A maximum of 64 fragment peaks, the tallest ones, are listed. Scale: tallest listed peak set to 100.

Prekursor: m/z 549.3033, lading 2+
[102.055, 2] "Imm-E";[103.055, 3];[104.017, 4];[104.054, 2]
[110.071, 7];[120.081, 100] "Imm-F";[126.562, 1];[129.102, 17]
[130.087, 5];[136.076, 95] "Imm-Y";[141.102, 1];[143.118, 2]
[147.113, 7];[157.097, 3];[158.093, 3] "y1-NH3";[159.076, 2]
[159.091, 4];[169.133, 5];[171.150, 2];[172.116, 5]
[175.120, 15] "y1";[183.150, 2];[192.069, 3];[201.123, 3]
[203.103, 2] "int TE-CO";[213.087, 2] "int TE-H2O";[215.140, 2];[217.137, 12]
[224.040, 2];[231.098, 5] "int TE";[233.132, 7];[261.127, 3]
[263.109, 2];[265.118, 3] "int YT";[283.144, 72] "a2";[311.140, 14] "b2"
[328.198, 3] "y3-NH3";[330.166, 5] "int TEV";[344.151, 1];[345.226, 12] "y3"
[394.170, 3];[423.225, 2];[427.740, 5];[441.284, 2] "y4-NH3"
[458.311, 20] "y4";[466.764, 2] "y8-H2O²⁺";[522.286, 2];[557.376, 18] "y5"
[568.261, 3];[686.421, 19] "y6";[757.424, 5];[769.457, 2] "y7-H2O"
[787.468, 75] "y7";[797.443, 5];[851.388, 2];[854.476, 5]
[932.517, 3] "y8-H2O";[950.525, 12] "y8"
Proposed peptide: FYTEVLGLR
Confidence: 99%
Lower-ranked matches: none in contention
Mods: none
Mass error: +0.3 ppm
Share of listed intensity explained: 78%
Cleavages seen: 7 of 8
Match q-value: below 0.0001
Source protein: Putative ring-cleaving dioxygenase MhqE (mhqE, O34543)
Protein positions: 22-30
Protein's organism: Bacillus subtilis
Measured neutral mass: 1096.592 Da

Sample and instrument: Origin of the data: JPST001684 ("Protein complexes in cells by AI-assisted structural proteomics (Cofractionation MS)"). Biological source: Bacillus subtilis subsp. subtilis str. 168. Conditions of this sample: strain: 168. Proteins were cut into peptides with trypsin. The spectra were recorded on Q Exactive.